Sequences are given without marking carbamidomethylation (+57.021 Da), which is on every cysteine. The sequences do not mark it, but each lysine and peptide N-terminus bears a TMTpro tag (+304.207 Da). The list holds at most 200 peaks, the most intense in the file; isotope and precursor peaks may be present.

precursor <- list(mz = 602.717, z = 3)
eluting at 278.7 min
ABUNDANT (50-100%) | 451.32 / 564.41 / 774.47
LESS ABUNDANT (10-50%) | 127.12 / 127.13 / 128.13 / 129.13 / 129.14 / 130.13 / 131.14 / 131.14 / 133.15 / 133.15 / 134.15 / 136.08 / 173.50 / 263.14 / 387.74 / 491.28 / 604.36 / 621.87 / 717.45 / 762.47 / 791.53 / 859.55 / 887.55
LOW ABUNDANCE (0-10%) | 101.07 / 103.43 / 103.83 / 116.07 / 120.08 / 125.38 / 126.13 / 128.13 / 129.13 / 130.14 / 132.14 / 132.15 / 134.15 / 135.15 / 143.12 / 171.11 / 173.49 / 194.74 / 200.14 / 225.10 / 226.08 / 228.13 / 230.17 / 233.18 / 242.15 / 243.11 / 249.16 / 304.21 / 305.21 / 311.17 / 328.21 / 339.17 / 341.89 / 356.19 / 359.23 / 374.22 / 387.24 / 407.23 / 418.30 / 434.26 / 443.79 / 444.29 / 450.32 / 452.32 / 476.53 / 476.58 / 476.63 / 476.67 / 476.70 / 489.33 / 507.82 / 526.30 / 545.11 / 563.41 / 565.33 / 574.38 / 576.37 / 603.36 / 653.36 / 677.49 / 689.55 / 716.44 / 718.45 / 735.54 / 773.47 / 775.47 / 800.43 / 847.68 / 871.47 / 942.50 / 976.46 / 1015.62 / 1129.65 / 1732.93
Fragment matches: 101.07 Imm-Q; 126.13 reporter; 127.12 reporter; 127.13 reporter; 128.13 reporter; 128.13 reporter; 129.13 reporter; 129.13 reporter; 129.14 reporter; 130.13 reporter; 130.14 reporter; 131.14 reporter; 131.14 reporter; 132.14 reporter; 132.15 reporter; 133.15 reporter; 133.15 reporter; 134.15 reporter; 134.15 reporter; 135.15 reporter; 143.12 internal GL-CO; 171.11 internal GL; 200.14 internal NL-CO; 228.13 internal NL; 242.15 internal LQ; 243.11 internal QN; 305.21 whole tag; 356.19 internal LQN; 434.26 b1; 451.32 y1; 452.32 y1 isotope; 491.28 b2; 564.41 y2; 576.37 a3; 604.36 b3; 677.49 y3; 717.45 b4; 718.45 b4 isotope; 774.47 b5; 775.47 b5 isotope; 791.53 y4; 859.55 a6; 887.55 b6; 1015.62 b7; 1129.65 b8
Hits:
#1 EGLLGLQNLLK [0.99]
Modifications: only the fixed ones
Chemical formula: C70[13C]14H146N16[15N]4O22
Intensity explained: 69%
Backbone bonds with an ion: 10 of 10
Precursor neutral mass: 1805.129 Da
Residues whose order the peaks leave open: none

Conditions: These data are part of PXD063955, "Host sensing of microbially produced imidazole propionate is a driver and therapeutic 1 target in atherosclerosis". Species sampled: Mus musculus. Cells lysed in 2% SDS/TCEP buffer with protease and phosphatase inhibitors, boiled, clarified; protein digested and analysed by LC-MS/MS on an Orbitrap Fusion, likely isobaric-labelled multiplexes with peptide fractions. Protein digestion was performed with trypsin. Mass spectrometer: Orbitrap Fusion. Fragmentation method: HCD.